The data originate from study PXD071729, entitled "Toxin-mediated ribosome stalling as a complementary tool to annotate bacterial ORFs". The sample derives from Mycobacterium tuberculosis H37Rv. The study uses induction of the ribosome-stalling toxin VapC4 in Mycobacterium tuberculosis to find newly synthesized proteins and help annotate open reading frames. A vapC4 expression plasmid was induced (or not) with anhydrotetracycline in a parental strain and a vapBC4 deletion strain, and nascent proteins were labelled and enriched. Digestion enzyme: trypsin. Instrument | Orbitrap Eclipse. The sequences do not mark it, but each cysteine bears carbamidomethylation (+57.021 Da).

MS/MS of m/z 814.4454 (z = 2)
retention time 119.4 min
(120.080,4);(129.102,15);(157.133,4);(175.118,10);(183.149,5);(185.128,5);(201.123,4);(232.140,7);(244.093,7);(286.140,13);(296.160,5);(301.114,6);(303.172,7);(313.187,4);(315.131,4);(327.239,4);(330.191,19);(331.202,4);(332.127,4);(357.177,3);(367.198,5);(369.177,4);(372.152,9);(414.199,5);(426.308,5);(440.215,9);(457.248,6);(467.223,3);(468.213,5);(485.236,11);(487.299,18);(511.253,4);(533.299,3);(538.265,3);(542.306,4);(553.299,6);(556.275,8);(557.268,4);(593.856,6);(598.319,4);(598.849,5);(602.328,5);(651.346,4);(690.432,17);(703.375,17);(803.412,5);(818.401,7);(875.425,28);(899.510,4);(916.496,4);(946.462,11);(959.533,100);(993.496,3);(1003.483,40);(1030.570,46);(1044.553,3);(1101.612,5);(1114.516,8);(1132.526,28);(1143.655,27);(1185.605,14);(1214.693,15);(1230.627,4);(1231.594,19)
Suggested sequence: LGDQALAPGDVFLVGR (0.99)
Mods: none; Molecular formula: C73H118N20O22; Mass error: +2.0 ppm; Matched intensity: 47%; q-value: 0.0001; Source protein: Possible conserved membrane protein (Rv0538, O06404); Precursor neutral mass: 1626.876 Da; Order taken from the database: L1-D3, P8-D10, V11-V14
Fragment annotation:
120.080	Imm-F
157.133	int. AL-CO
175.118	y1
185.128	int. AL
232.140	y2
244.093	int. DQ
286.140	b3
301.114	int. GDQ
313.187	int. QAL
315.131	int. DQA
369.177	int. PGDV
372.152	int. GDQA
414.199	b4
467.223	b5-H2O
468.213	b5-NH3
485.236	b5
598.319	b6
598.849	y12-H2O²⁺
651.346	b7-H2O
690.432	y6
959.533	y9
1030.570	y10
1143.655	y11
1214.693	y12